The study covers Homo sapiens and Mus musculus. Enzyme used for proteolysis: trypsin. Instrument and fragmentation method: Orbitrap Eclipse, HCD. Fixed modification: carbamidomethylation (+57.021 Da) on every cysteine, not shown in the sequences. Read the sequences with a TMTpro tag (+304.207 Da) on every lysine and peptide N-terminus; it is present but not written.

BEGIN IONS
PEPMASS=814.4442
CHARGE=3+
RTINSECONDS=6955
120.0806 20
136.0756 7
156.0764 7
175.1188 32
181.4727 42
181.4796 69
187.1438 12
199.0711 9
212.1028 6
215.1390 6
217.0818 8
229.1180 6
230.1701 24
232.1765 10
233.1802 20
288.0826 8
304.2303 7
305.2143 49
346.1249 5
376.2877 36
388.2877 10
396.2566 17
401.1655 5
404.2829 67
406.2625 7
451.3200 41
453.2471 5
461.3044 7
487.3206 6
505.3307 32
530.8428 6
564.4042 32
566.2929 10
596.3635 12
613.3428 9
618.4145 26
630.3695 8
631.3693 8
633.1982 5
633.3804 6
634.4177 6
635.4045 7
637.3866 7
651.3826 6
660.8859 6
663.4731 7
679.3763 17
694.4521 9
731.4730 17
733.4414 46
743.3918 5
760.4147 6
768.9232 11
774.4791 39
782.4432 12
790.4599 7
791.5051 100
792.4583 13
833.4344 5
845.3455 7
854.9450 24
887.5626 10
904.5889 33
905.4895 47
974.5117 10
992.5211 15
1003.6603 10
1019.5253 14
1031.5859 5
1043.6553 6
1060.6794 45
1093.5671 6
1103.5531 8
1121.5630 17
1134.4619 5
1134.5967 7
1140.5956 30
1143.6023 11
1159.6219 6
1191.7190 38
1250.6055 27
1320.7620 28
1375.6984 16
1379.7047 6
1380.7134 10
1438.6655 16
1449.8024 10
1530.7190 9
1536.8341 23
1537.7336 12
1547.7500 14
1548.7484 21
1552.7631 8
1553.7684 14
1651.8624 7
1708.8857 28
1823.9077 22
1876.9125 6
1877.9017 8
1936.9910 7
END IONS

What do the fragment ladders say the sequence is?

Converting the precursor at m/z 814.4442 (3+) to neutral mass gives 2440.311 Da.

The y ladder begins at 19.018 (water plus a proton) and is read from the C-terminus:
y1 175.1188: +156.1010 = R
y3 694.4521: +519.3333 = a gap that could be K(+304.21) + S
y4 791.5051: +97.0530 = P
y5 904.5889: +113.0838 = L/I
y6 1003.6603: +99.0714 = V
y7 1060.6794: +57.0191 = G
y8 1191.7190: +131.0396 = M
y9 1320.7620: +129.0430 = E
y10 1449.8024: +129.0404 = E
y11 1536.8341: +87.0317 = S
y12 1651.8624: +115.0283 = D
y13 1708.8857: +57.0233 = G
y14 1823.9077: +115.0220 = D
y15 1936.9910: +113.0833 = L/I
Delta mass, final y ion to intact peptide (MH+): 504.33 = a gap that could be L/I + S, or T + V, after taking off the terminal +304.21

b ions read from the N-terminal end; the starting point is a proton (1.007):
b1 404.2829: +403.2756 = V with the terminal +304.21
b2 505.3307: +101.0478 = T
b3 618.4145: +113.0838 = L/I
b4 733.4414: +115.0269 = D
b5 790.4599: +57.0185 = G
b6 905.4895: +115.0296 = D
b7 992.5211: +87.0316 = S
b8 1121.5630: +129.0419 = E
b9 1250.6055: +129.0425 = E
b11 1438.6655: +188.0600 = a gap that could be G + M, or S + T
b12 1537.7336: +99.0681 = V

What the steps support is VTLDGDSEEMGVLP[519.3333]R; they leave the rest open. Read L as L or I.

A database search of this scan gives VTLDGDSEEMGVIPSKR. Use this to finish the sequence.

519.3333 Da is SK[TMTpro], whose residues add up to 519.334.
Total: 2440.313 Da calculated, 2440.311 Da from the precursor.

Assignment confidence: 99%
Labelled peaks: 175.1188 = y1, 187.1438 = TL-28 internal, 199.0711 = SE-18 internal, 215.1390 = TL internal, 217.0818 = SE internal, 229.1180 = LD internal, 288.0826 = DGD internal, 305.2143 = intact tag, 346.1249 = SEE internal, 376.2877 = a1, 396.2566 = y4(2+), 401.1655 = LDGD internal, 404.2829 = b1, 487.3206 = b2-18, 505.3307 = b2, 530.8428 = y7(2+), 596.3635 = y8(2+), 618.4145 = b3, 660.8859 = y9(2+), 694.4521 = y3, 733.4414 = b4, 760.4147 = y11-17(2+), 768.9232 = y11(2+), 774.4791 = y4-17, 790.4599 = b5, 791.5051 = y4, 854.9450 = y13(2+), 887.5626 = y5-17, 904.5889 = y5, 905.4895 = b6, 974.5117 = b7-18, 992.5211 = b7, 1003.6603 = y6, 1019.5253 = y16(2+), 1043.6553 = y7-17, 1060.6794 = y7, 1093.5671 = a8, 1103.5531 = b8-18, 1121.5630 = b8, 1191.7190 = y8, 1250.6055 = b9, 1320.7620 = y9, 1438.6655 = b11, 1449.8024 = y10, 1536.8341 = y11, 1537.7336 = b12, 1651.8624 = y12, 1708.8857 = y13, 1823.9077 = y14, 1936.9910 = y15